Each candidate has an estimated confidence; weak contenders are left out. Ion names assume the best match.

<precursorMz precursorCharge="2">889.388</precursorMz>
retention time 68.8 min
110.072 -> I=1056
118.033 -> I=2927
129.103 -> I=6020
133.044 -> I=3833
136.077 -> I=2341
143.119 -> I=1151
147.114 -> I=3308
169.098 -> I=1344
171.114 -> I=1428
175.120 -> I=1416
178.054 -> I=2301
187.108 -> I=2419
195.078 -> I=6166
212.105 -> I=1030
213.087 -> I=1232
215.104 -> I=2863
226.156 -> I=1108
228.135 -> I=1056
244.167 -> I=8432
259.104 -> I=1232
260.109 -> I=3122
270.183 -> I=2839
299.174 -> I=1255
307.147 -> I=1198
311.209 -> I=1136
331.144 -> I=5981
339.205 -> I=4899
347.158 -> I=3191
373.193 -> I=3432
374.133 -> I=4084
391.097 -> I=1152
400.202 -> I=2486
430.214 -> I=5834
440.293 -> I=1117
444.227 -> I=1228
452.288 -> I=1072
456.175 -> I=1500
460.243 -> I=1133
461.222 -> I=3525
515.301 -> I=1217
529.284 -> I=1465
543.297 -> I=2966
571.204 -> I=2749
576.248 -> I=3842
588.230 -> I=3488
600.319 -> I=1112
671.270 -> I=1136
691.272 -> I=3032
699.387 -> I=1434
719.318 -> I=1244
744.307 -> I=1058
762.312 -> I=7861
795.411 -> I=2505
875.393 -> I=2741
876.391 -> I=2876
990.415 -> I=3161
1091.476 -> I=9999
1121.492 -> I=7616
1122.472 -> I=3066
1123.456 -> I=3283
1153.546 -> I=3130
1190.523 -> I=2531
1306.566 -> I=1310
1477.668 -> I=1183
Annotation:
ion	m/z
y1 +K	147.114
y2 +P	244.167
y4 +GC[+57.0215]	461.222
y5 +D	576.248
y6 +D	691.272
y7 +A	762.312
y8 +I	875.393
y9 +D	990.415
y10 +T	1091.476
b2 +VD	215.104
b6	588.230
y1-H2O	129.103
y2-H2O	226.156
y7-H2O	744.307
b5-NH3	456.175
b6-NH3	571.204
a2	187.108
internal SGN	259.104
internal DSGN	374.133
Imm-C(cam)	133.044
y8 M+1	876.391
Leading candidate: VDSGNDVTDIADDGC[+57.0215]PK (near certain)
Elemental formula: C70H112N20O32S
Calculated monoisotopic mass: 1776.7472 Da
Intensity explained: 44%
From protein: Haptoglobin (HP, P00738)
Location: 19-35
Precursor neutral mass: 1776.761 Da
Order not shown by the fragments: V1-D2, S3-D6, G14-C15

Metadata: This sample is of Homo sapiens origin. Experimental condition: method: Q Exactive, LC-MS/MS. Fragmentation used: HCD.